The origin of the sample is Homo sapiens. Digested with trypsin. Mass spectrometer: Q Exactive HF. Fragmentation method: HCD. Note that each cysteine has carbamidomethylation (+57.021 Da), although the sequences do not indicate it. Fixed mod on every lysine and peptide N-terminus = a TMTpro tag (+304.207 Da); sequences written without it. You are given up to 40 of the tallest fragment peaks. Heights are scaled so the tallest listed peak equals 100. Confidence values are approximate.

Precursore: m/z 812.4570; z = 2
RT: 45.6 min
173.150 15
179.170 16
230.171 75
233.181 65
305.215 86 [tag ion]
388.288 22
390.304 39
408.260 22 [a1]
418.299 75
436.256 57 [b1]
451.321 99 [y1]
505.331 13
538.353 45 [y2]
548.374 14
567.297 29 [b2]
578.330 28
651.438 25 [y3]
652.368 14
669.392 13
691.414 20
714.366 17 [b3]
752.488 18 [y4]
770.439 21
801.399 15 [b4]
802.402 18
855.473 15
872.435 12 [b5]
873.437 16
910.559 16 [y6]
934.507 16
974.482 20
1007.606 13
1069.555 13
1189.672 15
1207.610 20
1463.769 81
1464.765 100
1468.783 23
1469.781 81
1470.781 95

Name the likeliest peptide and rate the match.
  MMFSATLSK 99%

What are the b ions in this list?
b1, b2, b3, b4 and b5.

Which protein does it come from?
ATP-dependent RNA helicase DDX39A (DDX39A, O00148), residues 224 to 232; the same sequence is also encoded elsewhere (other genes: 1).

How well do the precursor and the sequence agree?
The computed m/z is 812.4583; the error is therefore -1.6 ppm.

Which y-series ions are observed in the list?
y1, y2, y3, y4 and y6.